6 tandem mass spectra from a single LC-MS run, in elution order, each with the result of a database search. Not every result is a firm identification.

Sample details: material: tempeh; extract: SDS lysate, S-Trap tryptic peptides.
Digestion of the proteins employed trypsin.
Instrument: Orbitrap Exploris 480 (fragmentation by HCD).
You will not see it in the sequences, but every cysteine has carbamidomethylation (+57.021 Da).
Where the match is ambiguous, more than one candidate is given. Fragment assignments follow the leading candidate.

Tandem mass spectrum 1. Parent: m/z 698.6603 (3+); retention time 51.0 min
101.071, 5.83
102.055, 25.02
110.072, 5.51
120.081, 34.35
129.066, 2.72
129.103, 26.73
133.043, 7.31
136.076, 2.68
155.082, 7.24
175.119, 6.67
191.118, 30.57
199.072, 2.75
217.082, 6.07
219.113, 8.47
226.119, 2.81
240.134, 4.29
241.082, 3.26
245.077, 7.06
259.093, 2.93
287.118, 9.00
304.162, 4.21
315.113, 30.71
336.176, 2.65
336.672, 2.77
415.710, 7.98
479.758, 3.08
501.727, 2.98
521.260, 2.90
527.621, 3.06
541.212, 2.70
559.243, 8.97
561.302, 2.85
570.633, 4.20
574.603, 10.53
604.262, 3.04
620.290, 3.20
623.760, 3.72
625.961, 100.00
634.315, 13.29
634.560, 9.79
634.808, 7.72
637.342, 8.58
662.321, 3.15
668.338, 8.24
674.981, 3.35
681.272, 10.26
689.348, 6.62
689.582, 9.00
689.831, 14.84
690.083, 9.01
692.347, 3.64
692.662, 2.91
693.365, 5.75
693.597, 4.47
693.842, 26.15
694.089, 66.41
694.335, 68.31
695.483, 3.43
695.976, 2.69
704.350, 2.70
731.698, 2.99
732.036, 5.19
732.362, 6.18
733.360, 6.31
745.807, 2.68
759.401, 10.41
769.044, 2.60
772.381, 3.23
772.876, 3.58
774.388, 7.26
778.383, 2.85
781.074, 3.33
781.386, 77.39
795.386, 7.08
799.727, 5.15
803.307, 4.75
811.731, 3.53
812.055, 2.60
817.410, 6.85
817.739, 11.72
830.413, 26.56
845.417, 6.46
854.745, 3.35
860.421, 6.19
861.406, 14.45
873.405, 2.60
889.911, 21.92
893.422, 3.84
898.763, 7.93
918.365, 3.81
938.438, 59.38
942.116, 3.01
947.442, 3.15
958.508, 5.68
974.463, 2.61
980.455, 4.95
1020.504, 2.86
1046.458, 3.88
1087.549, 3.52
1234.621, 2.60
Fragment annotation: y1 = 175.119 | y6 = 733.360 | y7 = 830.413 | y7 2+ = 415.710 | y8 = 958.508 | y8 2+ = 479.758 | y9 = 1087.549 | y10 = 1234.621 | y11 2+ = 668.338 | y13 2+ = 781.386 | y14 2+ = 861.406 | y15 2+ = 889.911 | y16 2+ = 938.438 | y16 3+ = 625.961 | y17 3+ = 674.981 | b2 = 219.113 | b15 2+ = 873.405 | y13-H2O 2+ = 772.381 | y13-NH3 2+ = 772.876 | a2 = 191.118 | prec-H2O 3+ = 692.662 | int(PGC) = 315.113 | int(PGCPE) = 541.212 | int(PETFE) = 604.262 | int(PETFEK) = 732.362 | Q immonium = 101.071 | E immonium = 102.055 | F immonium = 120.081 | C(cam) immonium = 133.043
Call: AFPGCPETFEKPQQQSSR - very high, 99%
Error: -2.2 ppm
Backbone bonds with an ion: 13 of 17
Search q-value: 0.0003

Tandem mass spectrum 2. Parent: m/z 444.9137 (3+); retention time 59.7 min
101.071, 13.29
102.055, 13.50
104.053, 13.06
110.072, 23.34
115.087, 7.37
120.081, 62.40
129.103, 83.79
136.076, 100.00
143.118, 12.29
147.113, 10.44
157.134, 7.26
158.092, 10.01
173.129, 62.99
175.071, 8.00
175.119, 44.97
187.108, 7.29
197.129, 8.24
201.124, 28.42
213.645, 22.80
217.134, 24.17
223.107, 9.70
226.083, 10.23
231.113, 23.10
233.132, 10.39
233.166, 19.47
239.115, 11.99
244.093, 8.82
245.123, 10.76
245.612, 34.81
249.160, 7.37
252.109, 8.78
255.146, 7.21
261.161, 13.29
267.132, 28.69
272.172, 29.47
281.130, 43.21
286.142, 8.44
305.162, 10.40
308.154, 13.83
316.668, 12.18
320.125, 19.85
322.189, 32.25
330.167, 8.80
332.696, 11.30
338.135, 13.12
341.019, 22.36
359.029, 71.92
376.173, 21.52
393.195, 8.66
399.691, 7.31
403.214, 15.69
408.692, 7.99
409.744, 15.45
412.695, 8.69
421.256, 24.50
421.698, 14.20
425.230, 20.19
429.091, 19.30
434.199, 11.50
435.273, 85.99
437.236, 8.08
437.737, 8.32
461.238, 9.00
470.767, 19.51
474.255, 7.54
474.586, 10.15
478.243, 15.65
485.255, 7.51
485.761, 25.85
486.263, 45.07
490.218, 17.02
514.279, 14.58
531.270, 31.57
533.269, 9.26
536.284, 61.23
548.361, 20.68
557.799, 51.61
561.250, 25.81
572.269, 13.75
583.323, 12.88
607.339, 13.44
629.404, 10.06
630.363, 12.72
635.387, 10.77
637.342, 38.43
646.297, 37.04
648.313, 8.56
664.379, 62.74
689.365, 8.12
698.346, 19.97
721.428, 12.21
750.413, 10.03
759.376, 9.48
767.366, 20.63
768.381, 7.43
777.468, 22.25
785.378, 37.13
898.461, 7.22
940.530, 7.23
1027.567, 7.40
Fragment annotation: y1 = 175.119 | y2 = 322.189 | y3 = 435.273 | y4 = 548.361 | y5 = 635.387 | y6 = 750.413 | b5 = 583.323 | b6 = 698.346 | b7 = 785.378 | b7 2+ = 393.195 | b8 = 898.461 | y1-NH3 = 158.092 | y2-NH3 = 305.162 | b7-H2O = 767.366 | E immonium = 102.055 | F immonium = 120.081
Call: LRSPEDSIIFR - very high, 99%
Error: -0.4 ppm
Backbone bonds with an ion: 6 of 10
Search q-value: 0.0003

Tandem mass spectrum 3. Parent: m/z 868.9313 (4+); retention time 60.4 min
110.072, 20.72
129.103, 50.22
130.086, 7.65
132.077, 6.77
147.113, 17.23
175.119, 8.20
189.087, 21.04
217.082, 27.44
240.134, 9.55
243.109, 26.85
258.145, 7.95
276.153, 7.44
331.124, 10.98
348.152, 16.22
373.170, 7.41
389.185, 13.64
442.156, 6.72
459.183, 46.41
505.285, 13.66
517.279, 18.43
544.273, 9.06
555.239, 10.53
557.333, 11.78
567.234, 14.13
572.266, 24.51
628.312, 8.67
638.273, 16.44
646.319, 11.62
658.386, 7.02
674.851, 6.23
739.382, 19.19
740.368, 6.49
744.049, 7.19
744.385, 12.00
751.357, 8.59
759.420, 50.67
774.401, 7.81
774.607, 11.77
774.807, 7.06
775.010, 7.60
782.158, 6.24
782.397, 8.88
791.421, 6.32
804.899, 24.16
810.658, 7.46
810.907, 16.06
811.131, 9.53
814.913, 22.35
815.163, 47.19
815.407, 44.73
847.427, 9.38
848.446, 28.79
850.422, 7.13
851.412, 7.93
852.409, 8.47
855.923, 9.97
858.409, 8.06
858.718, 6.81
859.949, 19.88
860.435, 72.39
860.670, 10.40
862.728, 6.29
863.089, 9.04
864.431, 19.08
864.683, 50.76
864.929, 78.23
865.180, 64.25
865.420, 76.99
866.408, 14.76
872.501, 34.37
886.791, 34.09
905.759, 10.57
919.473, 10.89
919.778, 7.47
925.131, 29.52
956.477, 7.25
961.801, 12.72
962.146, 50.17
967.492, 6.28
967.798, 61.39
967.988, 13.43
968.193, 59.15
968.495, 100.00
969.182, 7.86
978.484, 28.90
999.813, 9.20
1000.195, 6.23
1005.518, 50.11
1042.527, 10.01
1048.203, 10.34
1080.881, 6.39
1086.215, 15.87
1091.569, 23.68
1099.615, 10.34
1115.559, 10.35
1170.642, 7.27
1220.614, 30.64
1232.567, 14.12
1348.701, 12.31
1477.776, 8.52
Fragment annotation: y1 = 147.113 | y2 = 276.153 | y5 = 557.333 | y6 = 658.386 | y7 = 759.420 | y8 = 872.501 | y9 2+ = 505.285 | y15 2+ = 791.421 | y20 2+ = 1005.518 | y22 2+ = 1115.559 | y22 3+ = 744.049 | y25 3+ = 848.446 | y26 3+ = 886.791 | y27 3+ = 925.131 | y28 3+ = 967.798 | y30 3+ = 1048.203 | y31 3+ = 1086.215 | y31 4+ = 814.913 | b2 = 217.082 | b3 = 331.124 | b4 = 459.183 | b5 = 572.266 | b24 2+ = 1232.567 | y1-H2O = 129.103 | y1-NH3 = 130.086 | y2-H2O = 258.145 | y19-NH3 2+ = 968.495 | b4-NH3 = 442.156 | b5-NH3 = 555.239 | a2 = 189.087 | a5 = 544.273 | prec-H2O 4+ = 864.431 | prec-NH3 4+ = 864.683 | H immonium = 110.072 | y22 3+ isotope = 744.385 | y31 4+ isotope = 815.163 | y31 4+ 2nd isotope = 815.407 | prec-NH3 4+ isotope = 864.929 | prec-NH3 4+ 2nd isotope = 865.180
Call: SENQIQDN[Deamidated]GQKGYGGAKDTIGSVDHITTPLAEK - moderate, 65%; alternatively SENQIQDNGQKGYGGAKDTIGSVDHITTPLAEK isolated at M+1 - very low, 25%

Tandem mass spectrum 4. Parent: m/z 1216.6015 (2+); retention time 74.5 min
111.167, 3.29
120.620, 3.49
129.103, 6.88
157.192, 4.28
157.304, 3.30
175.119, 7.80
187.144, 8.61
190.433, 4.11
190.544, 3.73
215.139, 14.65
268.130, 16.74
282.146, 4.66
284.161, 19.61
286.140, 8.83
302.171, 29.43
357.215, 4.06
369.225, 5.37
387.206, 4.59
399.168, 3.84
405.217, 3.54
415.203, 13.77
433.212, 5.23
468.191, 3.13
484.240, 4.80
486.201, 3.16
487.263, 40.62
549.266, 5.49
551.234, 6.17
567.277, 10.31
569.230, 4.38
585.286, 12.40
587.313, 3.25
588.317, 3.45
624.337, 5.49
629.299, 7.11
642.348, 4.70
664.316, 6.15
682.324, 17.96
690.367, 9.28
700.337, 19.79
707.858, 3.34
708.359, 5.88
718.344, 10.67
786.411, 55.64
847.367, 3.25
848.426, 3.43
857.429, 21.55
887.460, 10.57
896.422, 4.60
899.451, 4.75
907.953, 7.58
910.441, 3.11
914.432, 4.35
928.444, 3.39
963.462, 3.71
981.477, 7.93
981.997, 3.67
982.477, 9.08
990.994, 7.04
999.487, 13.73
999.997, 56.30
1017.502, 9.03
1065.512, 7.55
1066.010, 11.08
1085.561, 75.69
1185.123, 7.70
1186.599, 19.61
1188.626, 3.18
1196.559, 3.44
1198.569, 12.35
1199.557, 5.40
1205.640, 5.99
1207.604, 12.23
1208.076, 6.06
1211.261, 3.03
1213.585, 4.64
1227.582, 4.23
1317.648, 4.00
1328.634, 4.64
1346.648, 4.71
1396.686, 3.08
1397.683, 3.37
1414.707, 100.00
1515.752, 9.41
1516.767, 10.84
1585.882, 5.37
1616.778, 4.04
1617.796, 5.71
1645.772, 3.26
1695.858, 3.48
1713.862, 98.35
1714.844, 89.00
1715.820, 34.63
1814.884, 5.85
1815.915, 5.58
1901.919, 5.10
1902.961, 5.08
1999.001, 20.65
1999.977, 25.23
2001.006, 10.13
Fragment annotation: y1 = 175.119 | y5 = 487.263 | y6 = 588.317 | y8 = 786.411 | y9 = 887.460 | y11 = 1085.561 | y12 = 1186.599 | y13 = 1317.648 | y14 = 1414.707 | y14 2+ = 707.858 | y15 = 1515.752 | y17 = 1713.862 | y17 2+ = 857.429 | y18 = 1814.884 | y18 2+ = 907.953 | y19 = 1901.919 | y20 = 1999.001 | y20 2+ = 999.997 | y21 2+ = 1065.512 | b2 = 215.139 | b3 = 302.171 | b4 = 433.212 | b7 = 718.344 | b10 = 1017.502 | b13 = 1346.648 | b16 = 1645.772 | y14-H2O = 1396.686 | y14-NH3 = 1397.683 | y17-H2O = 1695.858 | y17-H2O 2+ = 848.426 | y20-H2O 2+ = 990.994 | b3-H2O = 284.161 | b4-H2O = 415.203 | b7-H2O = 700.337 | b10-H2O = 999.487 | b12-H2O = 1227.582 | b13-H2O = 1328.634 | a2 = 187.144 | a4 = 405.217 | a16 = 1617.796 | int(PST-H2O) = 268.130 | int(PST) = 286.140 | int(PSTPT) = 484.240 | int(PSTPTT) = 585.286 | int(PTTPMT) = 629.299 | y14 2+ isotope = 708.359 | y21 2+ isotope = 1066.010 | y15 isotope = 1516.767
Call: TLSMPSTPTTPMTPTTPTTPGSAR isolated at M+1 - very high, 99%
Backbone bonds with an ion: 16 of 23
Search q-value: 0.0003

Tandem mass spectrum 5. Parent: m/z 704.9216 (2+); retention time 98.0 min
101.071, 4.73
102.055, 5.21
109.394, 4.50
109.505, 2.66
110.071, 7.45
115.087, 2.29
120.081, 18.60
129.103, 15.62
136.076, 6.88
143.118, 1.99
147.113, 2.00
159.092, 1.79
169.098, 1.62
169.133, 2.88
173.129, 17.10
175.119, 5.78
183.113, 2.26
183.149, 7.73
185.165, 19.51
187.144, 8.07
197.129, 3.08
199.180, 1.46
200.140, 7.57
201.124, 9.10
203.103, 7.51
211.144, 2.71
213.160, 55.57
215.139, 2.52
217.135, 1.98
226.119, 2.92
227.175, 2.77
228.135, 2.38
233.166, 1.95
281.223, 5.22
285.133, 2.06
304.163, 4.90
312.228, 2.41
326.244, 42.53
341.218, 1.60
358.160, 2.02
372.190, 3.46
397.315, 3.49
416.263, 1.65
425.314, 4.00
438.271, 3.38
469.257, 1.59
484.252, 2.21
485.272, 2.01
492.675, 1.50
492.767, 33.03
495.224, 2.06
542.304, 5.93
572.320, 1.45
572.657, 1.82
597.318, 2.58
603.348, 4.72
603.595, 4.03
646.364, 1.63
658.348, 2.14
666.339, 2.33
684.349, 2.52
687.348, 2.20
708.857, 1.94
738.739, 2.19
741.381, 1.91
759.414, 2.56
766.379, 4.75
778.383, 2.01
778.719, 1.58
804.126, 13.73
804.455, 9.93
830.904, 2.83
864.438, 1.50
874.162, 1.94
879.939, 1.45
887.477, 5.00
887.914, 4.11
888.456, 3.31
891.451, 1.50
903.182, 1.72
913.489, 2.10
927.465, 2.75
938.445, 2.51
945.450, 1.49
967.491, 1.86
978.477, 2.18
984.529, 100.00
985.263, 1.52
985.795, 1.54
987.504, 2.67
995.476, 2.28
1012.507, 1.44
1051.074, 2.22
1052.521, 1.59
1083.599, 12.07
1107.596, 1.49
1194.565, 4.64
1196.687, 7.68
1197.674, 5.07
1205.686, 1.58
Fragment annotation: y1 = 175.119 | y4 = 416.263 | y7 = 759.414 | y8 = 887.477 | y9 = 984.529 | y9 2+ = 492.767 | y10 = 1083.599 | y10 2+ = 542.304 | y11 = 1196.687 | b2 = 213.160 | b3 = 326.244 | b4 = 425.314 | y9-NH3 2+ = 484.252 | a2 = 185.165 | a4 = 397.315 | int(VP-CO) = 169.133 | int(VP) = 197.129 | int(LI-CO) = 199.180 | int(PQ) = 226.119 | int(LI) = 227.175 | int(VVAA) = 341.218 | int(IVPQ) = 438.271 | Q immonium = 101.071 | F immonium = 120.081
Call: VLIVPQN[Ammonia-loss]FVVAAR - low, 60%; alternatively VLIVPQ[Ammonia-loss]NFVVAAR - very low, 10%
Same sequence; the site is what is uncertain.

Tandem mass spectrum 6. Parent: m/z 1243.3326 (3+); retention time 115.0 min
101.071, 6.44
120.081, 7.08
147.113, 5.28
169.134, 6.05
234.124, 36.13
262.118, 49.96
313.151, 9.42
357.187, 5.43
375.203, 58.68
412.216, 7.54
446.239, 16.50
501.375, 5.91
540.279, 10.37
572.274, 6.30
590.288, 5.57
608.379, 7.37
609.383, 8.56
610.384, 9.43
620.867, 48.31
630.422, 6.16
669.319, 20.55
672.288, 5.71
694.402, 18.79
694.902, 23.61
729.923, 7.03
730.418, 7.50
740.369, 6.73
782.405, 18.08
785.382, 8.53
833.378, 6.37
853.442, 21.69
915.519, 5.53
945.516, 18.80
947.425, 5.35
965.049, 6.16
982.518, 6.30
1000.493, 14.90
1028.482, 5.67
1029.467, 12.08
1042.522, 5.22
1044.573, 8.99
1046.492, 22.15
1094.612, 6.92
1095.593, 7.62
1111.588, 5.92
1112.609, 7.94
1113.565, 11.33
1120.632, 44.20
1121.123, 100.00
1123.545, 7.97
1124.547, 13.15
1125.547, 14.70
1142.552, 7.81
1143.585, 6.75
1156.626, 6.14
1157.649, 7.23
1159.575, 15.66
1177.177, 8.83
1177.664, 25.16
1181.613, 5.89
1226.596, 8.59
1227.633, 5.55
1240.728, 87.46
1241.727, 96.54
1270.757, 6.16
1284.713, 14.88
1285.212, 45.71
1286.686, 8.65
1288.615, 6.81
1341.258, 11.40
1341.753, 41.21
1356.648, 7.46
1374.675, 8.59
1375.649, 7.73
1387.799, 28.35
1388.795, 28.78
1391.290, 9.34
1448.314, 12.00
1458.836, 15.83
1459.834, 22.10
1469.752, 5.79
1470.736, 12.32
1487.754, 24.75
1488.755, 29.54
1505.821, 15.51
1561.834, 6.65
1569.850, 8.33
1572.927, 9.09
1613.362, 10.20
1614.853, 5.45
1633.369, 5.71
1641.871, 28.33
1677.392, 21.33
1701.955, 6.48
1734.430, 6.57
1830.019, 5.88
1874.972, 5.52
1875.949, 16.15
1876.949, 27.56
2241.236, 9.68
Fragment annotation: y1 = 147.113 | y4 = 501.375 | y5 = 630.422 | y12 = 1240.728 | y12 2+ = 620.867 | y13 = 1387.799 | y13 2+ = 694.402 | y14 = 1458.836 | y14 2+ = 729.923 | y17 = 1830.019 | y17 2+ = 915.519 | y18 2+ = 965.049 | y21 = 2241.236 | y21 2+ = 1121.123 | y22 2+ = 1177.664 | y24 2+ = 1285.212 | y25 2+ = 1341.753 | y26 2+ = 1391.290 | y27 2+ = 1448.314 | y28 2+ = 1505.821 | y29 2+ = 1569.850 | y30 2+ = 1613.362 | y31 2+ = 1641.871 | y32 2+ = 1677.392 | b2 = 262.118 | b3 = 375.203 | b4 = 446.239 | b6 = 590.288 | b8 = 833.378 | b9 = 947.425 | b10 = 1046.492 | b11 = 1159.575 | b13 = 1374.675 | b14 = 1487.754 | y21-NH3 2+ = 1112.609 | y31-NH3 2+ = 1633.369 | b3-H2O = 357.187 | b6-H2O = 572.274 | b10-H2O = 1028.482 | b10-NH3 = 1029.467 | b11-NH3 = 1142.552 | b13-H2O = 1356.648 | b14-H2O = 1469.752 | b14-NH3 = 1470.736 | a2 = 234.124 | int(PSQ) = 313.151 | Q immonium = 101.071 | F immonium = 120.081 | y13 2+ isotope = 694.902 | y14 2+ isotope = 730.418 | y12 isotope = 1241.727 | y13 isotope = 1388.795 | y14 isotope = 1459.834 | b14 isotope = 1488.755
Call: NFLAGSQDNVISQIPSQVQ[Deamidated]ELAFPGSAQAVEKLLK - low, 60%